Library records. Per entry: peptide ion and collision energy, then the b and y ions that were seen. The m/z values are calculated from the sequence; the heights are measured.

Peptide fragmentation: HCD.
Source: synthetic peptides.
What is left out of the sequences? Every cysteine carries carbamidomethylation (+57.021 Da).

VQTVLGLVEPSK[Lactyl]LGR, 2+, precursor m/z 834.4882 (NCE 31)
175.119 = 256 y1
228.134 = 445 b2
232.140 = 42 y2
329.182 = 343 b3
345.224 = 57 y3
428.250 = 128 b4
541.334 = 114 b5
564.325 = 61 y10++
598.356 = 9 b6
620.867 = 13 y11++
729.425 = 589 y6
810.508 = 28 b8
858.468 = 549 y7
957.536 = 498 y8
1036.604 = 12 b10
1070.620 = 282 y9
1127.642 = 1000 y10
1240.726 = 576 y11
1339.794 = 16 y12
1440.842 = 127 y13
1568.901 = 4 y14

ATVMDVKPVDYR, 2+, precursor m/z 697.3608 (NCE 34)
173.092 = 108 b2
175.119 = 240 y1
272.160 = 119 b3
338.182 = 1000 y2
389.216 = 16 y6++
403.201 = 23 b4
453.209 = 26 y3
496.264 = 15 y8++
518.228 = 106 b5
561.784 = 79 y9++
611.318 = 42 y10++
617.296 = 22 b6
649.330 = 532 y5
661.842 = 37 y11++
777.425 = 281 y6
876.494 = 224 y7
991.521 = 277 y8
1056.539 = 68 b10
1122.561 = 323 y9
1221.630 = 75 y10

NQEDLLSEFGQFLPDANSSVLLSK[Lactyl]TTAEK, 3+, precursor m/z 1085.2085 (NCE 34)
147.113 = 212 y1
243.109 = 216 b2
347.193 = 202 y3
372.151 = 148 b3
448.240 = 192 y4
487.178 = 263 b4
549.288 = 228 y5
600.262 = 245 b5
713.346 = 224 b6
749.404 = 229 y6
836.436 = 1000 y7
866.952 = 184 y16++
929.421 = 340 b8
949.520 = 683 y8
1062.604 = 615 y9
1076.490 = 192 b9
1161.672 = 231 y10
1248.705 = 266 y11
1335.737 = 226 y12
1449.780 = 197 y13
1520.817 = 167 y14
1732.896 = 621 y16

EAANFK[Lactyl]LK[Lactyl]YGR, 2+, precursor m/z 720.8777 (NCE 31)
175.119 = 210 y1
201.087 = 326 b2
232.140 = 406 y2
272.124 = 88 b3
354.706 = 9 y5++
386.167 = 59 b4
395.204 = 586 y3
454.764 = 47 y6++
528.298 = 112 y7++
533.235 = 65 b5
585.319 = 7 y8++
595.320 = 538 y4
605.311 = 16 b9++
708.404 = 1000 y5
733.352 = 27 b6
846.436 = 31 b7
908.520 = 672 y6
1055.588 = 384 y7
1169.631 = 279 y8
1209.615 = 1 b9
1240.668 = 128 y9
1311.706 = 23 y10

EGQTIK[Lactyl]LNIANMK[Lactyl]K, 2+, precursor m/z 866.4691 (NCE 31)
147.113 = 396 y1
187.071 = 116 b2
315.130 = 441 b3
347.229 = 378 y2
416.178 = 372 b4
478.269 = 408 y3
529.262 = 34 b5
592.312 = 407 y4
663.349 = 684 y5
693.358 = 35 b12++
729.378 = 59 b6
776.433 = 328 y6
793.416 = 35 b13++
842.462 = 37 b7
890.476 = 797 y7
1003.560 = 627 y8
1069.589 = 19 b9
1140.626 = 34 b10
1203.677 = 1000 y9
1316.761 = 265 y10
1417.808 = 171 y11

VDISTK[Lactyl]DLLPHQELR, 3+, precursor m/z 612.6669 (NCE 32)
175.119 = 896 y1
215.103 = 719 b2
288.203 = 276 y2
328.187 = 142 b3
341.685 = 42 y5++
390.212 = 122 y6++
415.219 = 180 b4
416.208 = 130 b7++
417.246 = 54 y3
446.754 = 155 y7++
529.292 = 38 b9++
560.809 = 111 y9++
660.867 = 109 y10++
682.363 = 176 y5
710.378 = 10 b12++
711.391 = 156 y11++
716.383 = 84 b6
754.907 = 199 y12++
779.416 = 1000 y6
811.449 = 31 y13++
831.409 = 10 b7
831.441 = 76 b14++
868.963 = 14 y14++
892.500 = 100 y7
944.494 = 35 b8
1005.584 = 77 y8
1120.611 = 177 y9
1320.727 = 7 y10

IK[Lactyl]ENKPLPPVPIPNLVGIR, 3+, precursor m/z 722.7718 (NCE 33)
175.119 = 115 y1
288.203 = 12 y2
314.207 = 168 b2
345.224 = 42 y3
384.740 = 151 y7++
391.724 = 44 b6++
443.250 = 38 b3
444.293 = 21 y4
496.792 = 83 b8++
545.319 = 111 b9++
557.293 = 27 b4
557.377 = 35 y5
594.853 = 48 b10++
636.395 = 141 y12++
643.379 = 21 b11++
671.420 = 52 y6
748.448 = 16 b13++
768.473 = 730 y7
782.441 = 49 b6
881.557 = 50 y8
895.525 = 138 b7
978.609 = 1000 y9
992.578 = 34 b8
1077.678 = 43 y10
1174.731 = 151 y11
1188.699 = 109 b10
1271.783 = 62 y12

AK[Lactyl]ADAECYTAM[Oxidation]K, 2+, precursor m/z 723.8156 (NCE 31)
147.113 = 191 y1
272.160 = 1000 b2
294.148 = 122 y2
343.198 = 175 b3
365.185 = 153 y3
458.225 = 236 b4
466.233 = 220 y4
529.262 = 65 b5
629.296 = 88 y5